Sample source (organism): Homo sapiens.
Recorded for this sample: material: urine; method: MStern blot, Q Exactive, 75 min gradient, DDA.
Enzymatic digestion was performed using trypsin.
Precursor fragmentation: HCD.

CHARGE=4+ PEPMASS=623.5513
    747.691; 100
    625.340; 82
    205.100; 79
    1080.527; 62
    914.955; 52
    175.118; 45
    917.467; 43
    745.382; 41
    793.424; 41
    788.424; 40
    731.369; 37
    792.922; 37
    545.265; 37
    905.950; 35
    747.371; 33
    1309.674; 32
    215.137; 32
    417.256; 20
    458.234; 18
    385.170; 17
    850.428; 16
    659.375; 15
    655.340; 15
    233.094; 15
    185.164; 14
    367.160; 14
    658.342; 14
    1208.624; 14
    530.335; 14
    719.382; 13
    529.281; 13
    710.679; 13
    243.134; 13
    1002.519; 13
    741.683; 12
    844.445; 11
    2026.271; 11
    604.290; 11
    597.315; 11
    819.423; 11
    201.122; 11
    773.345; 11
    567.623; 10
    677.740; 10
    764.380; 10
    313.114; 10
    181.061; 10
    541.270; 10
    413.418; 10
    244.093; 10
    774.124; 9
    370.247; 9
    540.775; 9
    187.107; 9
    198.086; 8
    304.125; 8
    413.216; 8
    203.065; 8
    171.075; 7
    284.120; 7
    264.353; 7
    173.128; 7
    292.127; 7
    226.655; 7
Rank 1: TMQDSVEDFKTKYEEEINKR with an M+1 precursor, probability 90%
PTMs: none; Monoisotopic mass: 2489.1744 Da; Matched intensity: 50%; Bonds covered: 15 of 19; Taxon: Homo sapiens; Measured neutral mass: 2490.176 Da (M+1 peak)
Fragment annotation:
175.118 y1
417.256 y3
530.335 y4
659.375 y5
788.424 y6
917.467 y7
1080.527 y8
540.775 y8^2
1208.624 y9
1309.674 y10
655.340 y10^2
719.382 y11^2
792.922 y12^2
850.428 y13^2
914.955 y14^2
710.679 y17^3
233.094 b2
905.950 y14-H2O^2
205.100 a2
187.107 int SV
203.065 int DS
215.137 int EI-CO
243.134 int EI
244.093 int QD
793.424 y12^2 iso1